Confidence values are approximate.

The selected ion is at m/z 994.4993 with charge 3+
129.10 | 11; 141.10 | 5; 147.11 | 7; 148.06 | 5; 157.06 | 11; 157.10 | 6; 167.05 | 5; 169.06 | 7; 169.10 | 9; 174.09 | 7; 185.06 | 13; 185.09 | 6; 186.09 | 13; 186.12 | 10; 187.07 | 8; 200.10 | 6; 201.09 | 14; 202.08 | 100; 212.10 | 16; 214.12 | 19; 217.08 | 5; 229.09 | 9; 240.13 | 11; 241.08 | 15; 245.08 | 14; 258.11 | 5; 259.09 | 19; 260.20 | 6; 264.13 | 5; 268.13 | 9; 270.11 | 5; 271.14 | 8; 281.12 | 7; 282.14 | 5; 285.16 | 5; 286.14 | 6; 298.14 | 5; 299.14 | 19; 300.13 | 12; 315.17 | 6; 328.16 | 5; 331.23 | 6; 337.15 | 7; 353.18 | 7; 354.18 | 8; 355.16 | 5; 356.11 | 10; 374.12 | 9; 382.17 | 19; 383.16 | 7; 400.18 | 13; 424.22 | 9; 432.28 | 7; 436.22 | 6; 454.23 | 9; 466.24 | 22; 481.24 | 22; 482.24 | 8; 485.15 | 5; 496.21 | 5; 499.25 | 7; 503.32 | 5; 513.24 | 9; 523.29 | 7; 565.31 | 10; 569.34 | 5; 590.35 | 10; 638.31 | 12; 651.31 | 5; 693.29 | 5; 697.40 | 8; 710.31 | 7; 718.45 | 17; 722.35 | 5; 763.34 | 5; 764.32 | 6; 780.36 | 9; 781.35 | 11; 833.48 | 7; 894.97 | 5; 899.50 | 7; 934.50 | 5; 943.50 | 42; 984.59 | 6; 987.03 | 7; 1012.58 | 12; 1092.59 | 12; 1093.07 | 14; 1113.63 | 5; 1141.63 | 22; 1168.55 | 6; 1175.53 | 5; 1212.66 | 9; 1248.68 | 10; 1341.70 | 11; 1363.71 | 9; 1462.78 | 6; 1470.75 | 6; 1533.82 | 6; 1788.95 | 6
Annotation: {"y1": 147.11, "y2": 260.20, "y3": 331.23, "y4": 432.28, "y5": 503.32, "y6": 590.35, "y7": 718.45, "y8": 833.48, "y12": 1248.68, "y13": 1363.71, "y14": 1462.78, "y15": 1533.82, "y18": 1788.95, "y18++": 894.97, "y19++": 943.50, "y20++": 987.03, "b2": 187.07, "b3": 286.14, "b4": 400.18, "b5": 499.25, "y1-H2O": 129.10, "y19-H2O++": 934.50, "b2-H2O": 169.06, "b3-H2O": 268.13, "b4-H2O": 382.17, "b4-NH3": 383.16, "b5-H2O": 481.24, "b7-NH3": 710.31, "b8-H2O": 780.36, "b8-NH3": 781.35, "b12-H2O": 1175.53, "int SPP-H2O": 264.13, "int GVN": 271.14, "int PNS-H2O": 281.12, "int SPP": 282.14, "int PNS": 299.14, "int NNA": 300.13, "int NVN": 328.16, "int PPSA": 353.18, "int PPSAA": 424.22, "int PPSAAV": 523.29}
Best hit: EGVNVNNAPNSPPSAAVDSNTLDKSATALK - near certain
Modifications: none | Bonds covered: 19 of 29 | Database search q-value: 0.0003 | Precursor neutral mass: 2980.476 Da | Residues the ladder does not order: E1-G2, N6-N10, P13-A15, S19-L22

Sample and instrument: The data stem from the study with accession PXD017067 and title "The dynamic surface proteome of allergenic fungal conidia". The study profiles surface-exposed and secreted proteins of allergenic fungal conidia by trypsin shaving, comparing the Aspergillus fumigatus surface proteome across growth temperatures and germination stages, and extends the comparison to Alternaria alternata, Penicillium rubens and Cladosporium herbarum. The sample: organism: Alternaria alternata; material: resting conidia. Digest: trypsin. Measured on Q Exactive.